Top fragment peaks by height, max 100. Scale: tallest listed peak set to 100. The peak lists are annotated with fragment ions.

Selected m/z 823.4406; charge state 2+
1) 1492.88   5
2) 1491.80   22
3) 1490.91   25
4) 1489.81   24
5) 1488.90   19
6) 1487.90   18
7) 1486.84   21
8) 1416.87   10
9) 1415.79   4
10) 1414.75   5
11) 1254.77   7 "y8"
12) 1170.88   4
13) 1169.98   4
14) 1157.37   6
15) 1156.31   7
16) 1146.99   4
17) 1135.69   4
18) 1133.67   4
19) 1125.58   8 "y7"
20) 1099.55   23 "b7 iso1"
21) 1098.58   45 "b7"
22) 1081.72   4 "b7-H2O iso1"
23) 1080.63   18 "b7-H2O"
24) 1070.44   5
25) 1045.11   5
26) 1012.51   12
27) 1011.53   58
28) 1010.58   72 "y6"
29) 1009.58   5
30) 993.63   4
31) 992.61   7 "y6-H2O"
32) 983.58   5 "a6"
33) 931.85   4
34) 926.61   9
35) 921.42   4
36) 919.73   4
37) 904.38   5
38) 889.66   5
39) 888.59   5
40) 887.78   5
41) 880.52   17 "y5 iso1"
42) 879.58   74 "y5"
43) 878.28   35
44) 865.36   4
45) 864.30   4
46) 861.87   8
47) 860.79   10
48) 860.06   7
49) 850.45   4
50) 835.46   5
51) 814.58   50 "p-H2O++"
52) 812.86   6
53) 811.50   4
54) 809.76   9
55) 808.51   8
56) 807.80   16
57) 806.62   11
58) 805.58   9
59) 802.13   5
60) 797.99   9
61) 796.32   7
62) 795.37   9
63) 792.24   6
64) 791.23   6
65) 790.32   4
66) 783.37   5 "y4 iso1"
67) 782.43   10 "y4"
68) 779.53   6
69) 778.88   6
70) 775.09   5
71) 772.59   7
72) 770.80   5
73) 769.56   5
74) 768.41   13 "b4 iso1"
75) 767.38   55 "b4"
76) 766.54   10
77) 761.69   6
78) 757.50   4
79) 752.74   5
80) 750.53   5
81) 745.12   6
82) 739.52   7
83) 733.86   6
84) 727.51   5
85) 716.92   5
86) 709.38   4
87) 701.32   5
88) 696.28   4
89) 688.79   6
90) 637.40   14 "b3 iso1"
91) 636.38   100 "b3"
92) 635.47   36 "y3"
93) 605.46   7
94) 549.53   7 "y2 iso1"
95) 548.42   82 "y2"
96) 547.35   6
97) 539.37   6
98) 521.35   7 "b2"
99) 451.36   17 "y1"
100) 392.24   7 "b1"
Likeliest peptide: (tmtpro)-SEDMPFSPK(tmtpro) - very strong, 99%
PTMs: a TMTpro tag on the N-terminus and a TMTpro tag on K9
Formula: C61[13C]14H118N12[15N]4O22S
Theoretical neutral mass: 1644.8678 Da
Precursor error: -0.7 ppm
Protein: TP53-binding protein 1 (TP53BP1, Q12888)
Protein positions: 259-267
Observed mass: 1644.867 Da

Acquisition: organism=Homo sapiens. Proteins were proteolysed with trypsin. MS/MS on Orbitrap Fusion, fragmentation by CID. Expect fragment mass errors of up to 0.5 m/z.